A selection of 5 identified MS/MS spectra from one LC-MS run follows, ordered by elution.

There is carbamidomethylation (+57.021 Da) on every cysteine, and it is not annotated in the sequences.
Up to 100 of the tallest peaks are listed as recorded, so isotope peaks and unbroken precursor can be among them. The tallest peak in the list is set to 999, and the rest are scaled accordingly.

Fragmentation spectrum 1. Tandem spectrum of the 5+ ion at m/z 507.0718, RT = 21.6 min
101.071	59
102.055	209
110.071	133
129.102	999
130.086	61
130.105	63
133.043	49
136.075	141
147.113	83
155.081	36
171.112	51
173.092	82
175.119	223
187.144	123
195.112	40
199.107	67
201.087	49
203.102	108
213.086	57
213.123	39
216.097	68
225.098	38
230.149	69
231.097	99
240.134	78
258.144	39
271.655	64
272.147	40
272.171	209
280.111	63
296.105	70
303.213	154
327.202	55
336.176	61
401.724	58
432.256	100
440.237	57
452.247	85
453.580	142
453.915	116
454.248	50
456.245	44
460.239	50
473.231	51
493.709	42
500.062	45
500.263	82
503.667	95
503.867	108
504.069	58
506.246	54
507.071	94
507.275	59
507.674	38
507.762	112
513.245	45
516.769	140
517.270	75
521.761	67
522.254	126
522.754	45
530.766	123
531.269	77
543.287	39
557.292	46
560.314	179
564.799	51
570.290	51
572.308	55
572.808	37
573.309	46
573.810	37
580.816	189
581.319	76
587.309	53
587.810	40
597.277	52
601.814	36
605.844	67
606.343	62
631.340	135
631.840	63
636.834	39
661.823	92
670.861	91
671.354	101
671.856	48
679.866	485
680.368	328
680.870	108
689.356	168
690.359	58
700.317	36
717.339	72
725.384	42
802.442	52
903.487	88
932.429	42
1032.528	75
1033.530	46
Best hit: KTETQEKNTLPTKETIEQEKR, confident
Modifications: none; Source protein: Thymosin beta-10 (TMSB10, P63313); Organism: Homo sapiens; Measured neutral mass: 2530.323 Da
Ions assigned: y1 175.119, y2 303.213, y3 432.256, y4 560.314, y5 689.356, y6 802.442, y6++ 401.724, y7 903.487, y7++ 452.247, y8 1032.528, y8++ 516.769, y9++ 580.816, y10++ 631.340, y11++ 679.866, y11+++ 453.580, b2 230.149, b4 460.239, b6 717.339, b9++ 530.766, b10++ 587.309, y4-NH3 543.287, y4-H2O++ 271.655, y4-NH3++ 272.147, y5-H2O++ 336.176, y9-NH3++ 572.308, y11-H2O++ 670.861, b2-NH3 213.123, b5-H2O 570.290, b6-NH3 700.317, b9-H2O++ 521.761, b9-NH3++ 522.254, prec-NH3^5 503.667, prec^5 507.071, internal PT-CO 171.112, internal PT 199.107, internal TE-CO 203.102, internal TE-H2O 213.086, internal NT 216.097, internal TE 231.097, internal EK-H2O 240.134, internal EK 258.144, internal PTK 327.202, internal PTKE 456.245, internal EKNT 473.231, internal PTKET 557.292, imm(Q) 101.071, imm(E) 102.055, y11+++ 13C 453.915, y11+++ 13C2 454.248, prec-NH3^5 13C 503.867, prec-NH3^5 13C2 504.069, prec^5 13C 507.275, y8++ 13C 517.270, b9-NH3++ 13C 522.754, b9++ 13C 531.269, y9-NH3++ 13C 572.808, y9-NH3++ 13C2 573.309, y9-NH3++ 13C3 573.810, y9++ 13C 581.319, b10++ 13C 587.810, y10++ 13C 631.840, y11++ 13C 680.368, y11++ 13C2 680.870, y5 13C 690.359, y8 13C 1033.530

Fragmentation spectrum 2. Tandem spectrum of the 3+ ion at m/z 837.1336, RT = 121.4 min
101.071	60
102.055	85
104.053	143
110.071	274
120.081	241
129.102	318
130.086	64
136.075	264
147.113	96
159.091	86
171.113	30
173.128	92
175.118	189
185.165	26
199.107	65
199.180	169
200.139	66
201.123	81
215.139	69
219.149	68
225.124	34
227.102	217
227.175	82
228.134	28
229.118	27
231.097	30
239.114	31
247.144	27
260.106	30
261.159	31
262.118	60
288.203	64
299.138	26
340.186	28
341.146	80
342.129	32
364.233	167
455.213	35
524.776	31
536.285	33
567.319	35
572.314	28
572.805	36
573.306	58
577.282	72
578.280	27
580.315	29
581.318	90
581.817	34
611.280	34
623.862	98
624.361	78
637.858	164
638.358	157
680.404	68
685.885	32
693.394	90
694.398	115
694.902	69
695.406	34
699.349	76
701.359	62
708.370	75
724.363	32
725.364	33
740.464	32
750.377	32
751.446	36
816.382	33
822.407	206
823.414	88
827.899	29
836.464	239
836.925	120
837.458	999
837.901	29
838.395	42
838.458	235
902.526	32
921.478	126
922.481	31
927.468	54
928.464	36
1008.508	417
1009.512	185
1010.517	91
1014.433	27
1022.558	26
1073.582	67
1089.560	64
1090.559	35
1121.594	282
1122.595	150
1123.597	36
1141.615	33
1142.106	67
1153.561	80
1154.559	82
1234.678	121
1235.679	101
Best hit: IIHTDIKPENILLSVNEQYIR picked at isotope +1, probable
Modifications: none; Source protein: SRSF protein kinase 1 (SRPK1, Q96SB4); Organism: Homo sapiens; Measured neutral mass: 2508.379 Da (M+1 peak)
Ions assigned: y1 175.118, y2 288.203, y5 708.370, y6 822.407, y7 921.478, y8 1008.508, y9 1121.594, y10 1234.678, y17++ 1022.558, y19++ 1141.615, b2 227.175, b3 364.233, b5 580.315, b6 693.394, b10++ 581.318, b11++ 637.858, b12++ 694.398, b10-H2O++ 572.314, b10-NH3++ 572.805, b12-NH3++ 685.885, a2 199.180, internal LS-CO 173.128, internal PE-CO 199.107, internal NI-CO 200.139, internal LS 201.123, internal PE 227.102, internal NI 228.134, internal DI 229.118, internal HT 239.114, internal PEN 341.146, imm(Q) 101.071, imm(E) 102.055, imm(H) 110.071, imm(Y) 136.075, b10-NH3++ 13C 573.306, b10++ 13C 581.817, b11++ 13C 638.358, b12++ 13C 694.902, b12++ 13C2 695.406, y6 13C 823.414, y7 13C 922.481, y8 13C 1009.512, y8 13C2 1010.517, y9 13C 1122.595, y9 13C2 1123.597, y19++ 13C 1142.106, y10 13C 1235.679

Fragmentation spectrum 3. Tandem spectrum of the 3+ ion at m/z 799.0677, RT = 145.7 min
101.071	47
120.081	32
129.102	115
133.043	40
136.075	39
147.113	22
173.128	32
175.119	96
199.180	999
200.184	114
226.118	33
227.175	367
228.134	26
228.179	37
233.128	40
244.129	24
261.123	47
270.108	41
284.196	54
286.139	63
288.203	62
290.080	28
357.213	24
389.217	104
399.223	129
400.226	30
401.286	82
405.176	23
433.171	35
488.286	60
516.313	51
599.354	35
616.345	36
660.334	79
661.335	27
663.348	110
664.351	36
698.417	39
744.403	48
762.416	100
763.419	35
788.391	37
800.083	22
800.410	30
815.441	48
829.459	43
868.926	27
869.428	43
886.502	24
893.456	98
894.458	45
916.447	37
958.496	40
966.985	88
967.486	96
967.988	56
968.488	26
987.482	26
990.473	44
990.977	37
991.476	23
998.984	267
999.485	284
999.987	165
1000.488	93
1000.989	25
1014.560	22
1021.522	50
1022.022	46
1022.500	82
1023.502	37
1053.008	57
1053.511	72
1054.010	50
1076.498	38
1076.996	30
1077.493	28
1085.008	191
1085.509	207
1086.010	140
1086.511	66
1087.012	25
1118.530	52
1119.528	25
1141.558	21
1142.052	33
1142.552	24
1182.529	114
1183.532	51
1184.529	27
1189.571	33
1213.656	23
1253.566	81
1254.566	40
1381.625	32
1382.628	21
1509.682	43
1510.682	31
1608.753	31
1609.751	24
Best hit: IIGDPYKVQQACEMVM(+15.99)DILR, confident
Modifications: oxidation on M16; Source protein: Far upstream element-binding protein 2 (KHSRP, Q92945); Organism: Homo sapiens; Measured neutral mass: 2394.181 Da
Ions assigned: y1 175.119, y2 288.203, y3 401.286, y4 516.313, y5 663.348, y6 762.416, y7 893.456, y8 1022.500, y9 1182.529, y10 1253.566, y11 1381.625, y12 1509.682, y13 1608.753, y14++ 868.926, y16++ 998.984, y18++ 1085.008, y19++ 1141.558, b2 227.175, b3 284.196, b4 399.223, b8 886.502, b9 1014.560, b11 1213.656, y5-CH4SO 599.354, y6-CH4SO 698.417, y6-H2O 744.403, y7-CH4SO 829.459, y8-CH4SO 958.496, y9-CH4SO 1118.530, y10-CH4SO 1189.571, y16-CH4SO++ 966.985, y16-NH3++ 990.473, y18-CH4SO++ 1053.008, y18-NH3++ 1076.498, a2 199.180, internal VQ 228.134, internal PY-CO 233.128, internal PY 261.123, internal GDP 270.108, internal IGD 286.139, internal CE 290.080, internal PYK 389.217, internal GDPY 433.171, internal PYKV 488.286, internal PYKVQ 616.345, imm(Q) 101.071, imm(C(cam)) 133.043, imm(Y) 136.075, a2 13C 200.184, b2 13C 228.179, b4 13C 400.226, y5 13C 664.351, y6 13C 763.419, y14++ 13C 869.428, y7 13C 894.458, y16-CH4SO++ 13C 967.486, y16-CH4SO++ 13C2 967.988, y16-CH4SO++ 13C3 968.488, y16-NH3++ 13C 990.977, y16-NH3++ 13C2 991.476, y16++ 13C 999.485, y16++ 13C2 999.987, y16++ 13C3 1000.488, y8 13C 1023.502, y18-CH4SO++ 13C 1053.511, y18-CH4SO++ 13C2 1054.010, y18-NH3++ 13C 1076.996, y18-NH3++ 13C2 1077.493, y18++ 13C 1085.509, y18++ 13C2 1086.010, y18++ 13C3 1086.511, y9-CH4SO 13C 1119.528, y19++ 13C 1142.052, y19++ 13C2 1142.552, y9 13C 1183.532, y9 13C2 1184.529, y10 13C 1254.566, y11 13C 1382.628, y12 13C 1510.682, y13 13C 1609.751

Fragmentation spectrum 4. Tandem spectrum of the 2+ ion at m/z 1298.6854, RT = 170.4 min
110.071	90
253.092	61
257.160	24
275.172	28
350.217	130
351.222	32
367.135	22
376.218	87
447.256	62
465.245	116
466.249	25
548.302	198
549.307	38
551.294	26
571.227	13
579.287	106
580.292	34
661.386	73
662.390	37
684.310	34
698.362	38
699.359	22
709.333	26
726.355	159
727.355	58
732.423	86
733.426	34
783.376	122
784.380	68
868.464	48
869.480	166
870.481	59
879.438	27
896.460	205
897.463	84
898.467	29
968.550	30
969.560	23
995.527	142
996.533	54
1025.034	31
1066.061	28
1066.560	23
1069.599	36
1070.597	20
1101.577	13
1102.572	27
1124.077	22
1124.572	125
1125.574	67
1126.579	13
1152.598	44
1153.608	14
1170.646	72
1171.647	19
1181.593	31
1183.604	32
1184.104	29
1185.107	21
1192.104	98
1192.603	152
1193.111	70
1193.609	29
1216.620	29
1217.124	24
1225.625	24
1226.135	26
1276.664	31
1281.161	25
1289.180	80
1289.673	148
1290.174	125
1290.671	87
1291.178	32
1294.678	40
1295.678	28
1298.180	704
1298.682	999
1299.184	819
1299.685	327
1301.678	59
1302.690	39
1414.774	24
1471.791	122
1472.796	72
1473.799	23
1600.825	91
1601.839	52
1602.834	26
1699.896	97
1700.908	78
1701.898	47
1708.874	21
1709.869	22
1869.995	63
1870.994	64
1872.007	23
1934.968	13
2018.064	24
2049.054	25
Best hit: VIHDNFGIVEGLMTTVHAITATQK picked at isotope +1, probable
Modifications: none; Source protein: Glyceraldehyde-3-phosphate dehydrogenase (GAPDH, P04406); Organism: Homo sapiens; Measured neutral mass: 2595.356 Da (M+1 peak)
Ions assigned: y2 275.172, y3 376.218, y4 447.256, y5 548.302, y6 661.386, y7 732.423, y8 869.480, y9 968.550, y10 1069.599, y11 1170.646, y12 1301.678, y13 1414.774, y14 1471.791, y15 1600.825, y16 1699.896, y18 1869.995, y20++ 1066.061, y22++ 1192.104, b3 350.217, b4 465.245, b5 579.287, b6 726.355, b7 783.376, b8 896.460, b9 995.527, b10 1124.572, b11 1181.593, b12 1294.678, b18 1934.968, y2-H2O 257.160, b6-NH3 709.333, b8-NH3 879.438, b12-H2O 1276.664, b16-H2O 1708.874, b21-H2O++ 1101.577, b23-NH3++ 1216.620, a5 551.294, a6 698.362, a8 868.464, prec-H2O++ 1289.180, prec-NH3++ 1289.673, prec++ 1298.180, internal HD 253.092, internal HDN 367.135, imm(H) 110.071, b3 13C 351.222, b4 13C 466.249, y5 13C 549.307, b5 13C 580.292, y6 13C 662.390, a6 13C 699.359, b6 13C 727.355, y7 13C 733.426, b7 13C 784.380, y8 13C 870.481, b8 13C 897.463, b8 13C2 898.467, y9 13C 969.560, b9 13C 996.533, y20++ 13C 1066.560, y10 13C 1070.597, b10 13C 1125.574, b10 13C2 1126.579, y11 13C 1171.647, y22++ 13C 1192.603, y22++ 13C2 1193.111, y22++ 13C3 1193.609, b23-NH3++ 13C 1217.124, prec-NH3++ 13C 1290.174, prec-NH3++ 13C2 1290.671, prec-NH3++ 13C3 1291.178, b12 13C 1295.678, prec++ 13C 1298.682, prec++ 13C2 1299.184, prec++ 13C3 1299.685, y12 13C 1302.690, y14 13C 1472.796, y14 13C2 1473.799, y15 13C 1601.839, y15 13C2 1602.834, y16 13C 1700.908, y16 13C2 1701.898, b16-H2O 13C 1709.869, y18 13C 1870.994, y18 13C2 1872.007

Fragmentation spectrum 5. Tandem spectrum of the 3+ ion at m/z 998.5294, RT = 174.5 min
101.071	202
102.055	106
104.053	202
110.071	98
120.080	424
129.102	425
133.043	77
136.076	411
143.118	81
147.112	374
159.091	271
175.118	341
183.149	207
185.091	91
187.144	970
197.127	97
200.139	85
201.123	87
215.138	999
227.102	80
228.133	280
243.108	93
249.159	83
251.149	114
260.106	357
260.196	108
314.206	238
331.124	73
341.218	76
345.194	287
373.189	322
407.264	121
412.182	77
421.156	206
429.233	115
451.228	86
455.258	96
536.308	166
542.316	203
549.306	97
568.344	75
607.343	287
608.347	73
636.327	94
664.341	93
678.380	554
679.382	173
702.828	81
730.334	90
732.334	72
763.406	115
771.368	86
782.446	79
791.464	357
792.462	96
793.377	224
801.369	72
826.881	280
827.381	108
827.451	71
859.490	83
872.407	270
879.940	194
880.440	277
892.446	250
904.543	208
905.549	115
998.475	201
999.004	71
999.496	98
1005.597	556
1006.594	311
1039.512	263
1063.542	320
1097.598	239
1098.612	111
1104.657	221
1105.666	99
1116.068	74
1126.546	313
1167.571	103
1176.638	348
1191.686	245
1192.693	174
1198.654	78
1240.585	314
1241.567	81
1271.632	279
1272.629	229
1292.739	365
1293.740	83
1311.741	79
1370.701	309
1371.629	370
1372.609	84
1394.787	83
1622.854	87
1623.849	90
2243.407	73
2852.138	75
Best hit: TLVDIAKSQDAEVGDGTTSVTLLAAEFLK picked at isotope +1, probable
Modifications: none; Source protein: T-complex protein 1 subunit eta (CCT7, Q99832); Organism: Homo sapiens; Measured neutral mass: 2992.566 Da (M+1 peak)
Ions assigned: y1 147.112, y2 260.196, y3 407.264, y4 536.308, y5 607.343, y6 678.380, y7 791.464, y8 904.543, y9 1005.597, y10 1104.657, y11 1191.686, y12 1292.739, y16 1622.854, b2 215.138, b3 314.206, b4 429.233, b5 542.316, b12 1271.632, b12++ 636.327, b13 1370.701, y1-H2O 129.102, b2-H2O 197.127, b18-H2O++ 892.446, a2 187.144, internal AK 200.139, internal VT 201.123, internal SQD 331.124, imm(Q) 101.071, imm(E) 102.055, imm(F) 120.080, y5 13C 608.347, y6 13C 679.382, y7 13C 792.462, y8 13C 905.549, y9 13C 1006.594, y10 13C 1105.666, y11 13C 1192.693, b12 13C 1272.629, y12 13C 1293.740, y16 13C 1623.849

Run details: Sample origin: Homo sapiens. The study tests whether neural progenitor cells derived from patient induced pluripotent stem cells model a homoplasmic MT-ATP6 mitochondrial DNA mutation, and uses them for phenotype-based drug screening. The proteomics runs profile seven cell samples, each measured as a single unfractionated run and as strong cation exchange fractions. Digestion enzyme: trypsin. The peptide ions were fragmented by HCD.